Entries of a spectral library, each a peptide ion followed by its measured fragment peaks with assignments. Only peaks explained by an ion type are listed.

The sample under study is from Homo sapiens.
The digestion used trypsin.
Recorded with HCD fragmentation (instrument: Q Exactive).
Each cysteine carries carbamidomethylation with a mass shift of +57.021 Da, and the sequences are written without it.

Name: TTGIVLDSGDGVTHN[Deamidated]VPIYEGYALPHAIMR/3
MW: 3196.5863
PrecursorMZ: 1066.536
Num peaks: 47
136.075 7 imm. Y
175.107 10 a2
175.118 9 y1
183.149 8 internal PI-CO
185.092 8 b2-H2O
203.102 16 b2
211.144 6 internal PI
242.113 37 b3-H2O
260.124 35 b3
270.181 8 internal GIV
272.160 7 internal TGI
306.159 7 y2
345.212 40 a4
355.197 8 b4-H2O
362.699 9 y6²⁺
371.228 5 internal TGIV
373.207 31 b4
419.241 9 y3
444.281 9 a5
453.208 6 internal VTHN[Deamidated]
454.265 14 b5-H2O
472.275 16 b5
490.279 9 y4
503.249 6 internal PIYE
567.349 6 b6-H2O
724.390 100 y6
815.922 9 y14²⁺
837.475 23 y7
908.512 28 y8
991.496 6 y17²⁺
1042.021 5 y18²⁺
1071.574 11 y9
1120.067 11 y20²⁺
1128.596 39 y10
1206.091 6 y22²⁺
1249.608 14 y23²⁺
1257.639 20 y11
1307.123 18 y24²⁺
1363.663 26 y25²⁺
1413.196 23 y26²⁺
1420.701 22 y12
1468.688 7 b15
1498.255 5 y28²⁺
1567.758 14 b16
1630.838 55 y14
1729.908 9 y15
1844.933 7 y16
ID confidence: 0.99

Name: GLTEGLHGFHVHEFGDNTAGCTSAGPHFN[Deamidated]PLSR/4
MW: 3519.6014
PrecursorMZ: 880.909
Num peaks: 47
110.071 21 imm. H
143.118 18 a2
171.112 10 b2
175.119 13 y1
254.149 7 b3-H2O
267.108 6 internal HE
272.159 7 b3
472.287 100 y4
484.751 9 y8²⁺
513.261 11 y9²⁺
587.313 11 y5
643.322 14 b12²⁺
707.845 21 b13²⁺
708.351 27 b13²⁺ 13C
734.382 18 y6
751.343 13 y14²⁺
781.379 10 b14²⁺
786.862 10 y15²⁺
791.680 11 y22³⁺
792.013 23 y22³⁺ 13C
837.386 7 y16²⁺
867.403 12 b16²⁺
876.402 11 prec-H2O⁴⁺
876.652 18 prec-NH3⁴⁺
876.902 27 prec-NH3⁴⁺ 13C
894.405 13 y17²⁺
912.454 7 b9
924.422 7 b17²⁺
938.418 9 y26³⁺
968.495 14 y8
980.430 14 y19²⁺
984.102 11 y27³⁺
984.438 23 y27³⁺ 13C
1010.462 7 b19²⁺
1017.114 10 b29³⁺
1025.514 23 y9
1049.513 13 b10
1053.965 20 y20²⁺
1096.558 8 y10
1109.478 6 y21-H2O²⁺
1118.489 14 y21²⁺
1148.580 20 b11
1183.585 9 y11
1187.018 6 y22²⁺
1187.517 10 y22²⁺ 13C
1284.630 8 y12
1501.678 6 y14
ID confidence: 0.99